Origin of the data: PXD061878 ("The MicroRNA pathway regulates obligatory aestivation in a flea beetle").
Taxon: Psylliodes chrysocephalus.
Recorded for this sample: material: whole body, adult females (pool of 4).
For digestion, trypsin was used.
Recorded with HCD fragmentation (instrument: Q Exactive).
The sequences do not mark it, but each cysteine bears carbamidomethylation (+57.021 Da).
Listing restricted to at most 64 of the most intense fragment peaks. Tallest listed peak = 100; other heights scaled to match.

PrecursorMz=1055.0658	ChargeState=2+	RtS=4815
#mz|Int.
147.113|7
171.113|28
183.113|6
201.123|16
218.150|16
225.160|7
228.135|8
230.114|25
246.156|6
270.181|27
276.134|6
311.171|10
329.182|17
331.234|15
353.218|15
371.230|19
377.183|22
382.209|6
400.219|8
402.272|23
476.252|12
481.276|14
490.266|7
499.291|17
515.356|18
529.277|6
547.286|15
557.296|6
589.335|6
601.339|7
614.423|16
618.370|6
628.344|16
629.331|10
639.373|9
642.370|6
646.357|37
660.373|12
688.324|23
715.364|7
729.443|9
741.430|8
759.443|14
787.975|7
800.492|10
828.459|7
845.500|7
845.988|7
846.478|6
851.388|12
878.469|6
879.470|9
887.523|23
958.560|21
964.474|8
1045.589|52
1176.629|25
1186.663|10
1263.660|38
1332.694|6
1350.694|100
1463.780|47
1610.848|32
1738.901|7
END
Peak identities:
y1 +K: 147.113
y2 +A: 218.150
y3 +L: 331.234
y4 +A: 402.272
y5 +L: 515.356
y6 +V: 614.423
y8 +AD: 800.492
y9 +S: 887.523
y10 +A: 958.560
y11 +S: 1045.589
y12 +M: 1176.629
y13 +S: 1263.660
y14 +S: 1350.694
y15 +I: 1463.780
y16 +F: 1610.848
y17 +Q: 1738.901
b2 +AV: 171.113
b3 +V: 270.181
b4 +T: 371.230
b5 +Q: 499.291
b6 +F: 646.357
b7 +I: 759.443
b8 +S: 846.478
y2-NH3: 201.123
y14-H2O: 1332.694
b4-H2O: 353.218
b5-H2O: 481.276
b6-H2O: 628.344
b6-NH3: 629.331
b7-H2O: 741.430
b8-H2O: 828.459
internal TQ: 230.114
internal QF: 276.134
internal VTQ-H2O: 311.171
internal VTQ: 329.182
internal TQF: 377.183
internal VTQF: 476.252
internal TQFI: 490.266
Suggested sequence: AVVTQFISSMSASADVLALAK [very strong]
Modifications: none; Formula: C93H157N23O30S; Matched intensity: 78%; Protein match: Cytochrome b-c1 complex subunit Rieske, mitochondrial (PSYICH_LOCUS13911, A0A9P0DAI0); Precursor neutral mass: 2108.117 Da; Residues the ladder does not order: A1-V2, A14-D15